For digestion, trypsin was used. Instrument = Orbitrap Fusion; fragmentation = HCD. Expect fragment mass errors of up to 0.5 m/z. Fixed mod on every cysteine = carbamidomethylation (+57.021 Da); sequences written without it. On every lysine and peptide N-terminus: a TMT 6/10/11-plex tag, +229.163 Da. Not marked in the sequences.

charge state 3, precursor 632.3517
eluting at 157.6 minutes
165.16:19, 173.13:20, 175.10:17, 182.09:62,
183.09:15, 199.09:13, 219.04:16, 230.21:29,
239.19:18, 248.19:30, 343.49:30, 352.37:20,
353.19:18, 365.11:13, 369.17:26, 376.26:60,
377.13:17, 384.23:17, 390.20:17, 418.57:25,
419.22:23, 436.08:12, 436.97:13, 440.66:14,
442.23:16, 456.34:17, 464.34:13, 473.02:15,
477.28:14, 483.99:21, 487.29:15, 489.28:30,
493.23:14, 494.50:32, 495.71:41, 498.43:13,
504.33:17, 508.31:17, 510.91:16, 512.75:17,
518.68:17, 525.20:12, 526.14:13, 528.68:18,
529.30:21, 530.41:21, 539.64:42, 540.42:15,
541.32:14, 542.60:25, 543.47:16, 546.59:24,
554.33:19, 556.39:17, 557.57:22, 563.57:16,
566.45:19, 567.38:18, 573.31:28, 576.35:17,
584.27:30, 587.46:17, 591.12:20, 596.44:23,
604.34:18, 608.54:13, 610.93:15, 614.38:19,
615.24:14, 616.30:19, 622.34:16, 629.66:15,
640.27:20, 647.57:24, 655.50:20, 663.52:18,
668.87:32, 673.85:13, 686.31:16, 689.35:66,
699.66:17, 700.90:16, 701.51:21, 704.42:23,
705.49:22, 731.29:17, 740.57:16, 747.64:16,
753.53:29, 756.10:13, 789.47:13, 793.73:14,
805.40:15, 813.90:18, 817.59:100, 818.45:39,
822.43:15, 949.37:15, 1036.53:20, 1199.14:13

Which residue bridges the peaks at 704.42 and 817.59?
A difference of 113.17 is observed; it matches leucine or isoleucine (L/I), residue mass 113.08.

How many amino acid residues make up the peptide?
A total of 15 residues.

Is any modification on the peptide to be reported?
Yes, this peptide carries oxidation on M4.

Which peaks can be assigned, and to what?
y1 +Y at 182.09; y5 at 566.45; b1 +I at 343.49; b2 +I at 456.34; b3 +T at 557.57; b4 +M(ox) at 704.42; b5 +L at 817.59; b9²⁺ at 608.54; b13²⁺ at 822.43; b3-H2O at 539.64; b5 13C at 818.45

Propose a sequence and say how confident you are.
IITM(ox)LPTSINAIEAY
ID confidence: near certain

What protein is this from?
3-hydroxyisobutyrate dehydrogenase, mitochondrial (HIBADH, P31937), residues 99 to 113.

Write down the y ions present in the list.
y1 and y5.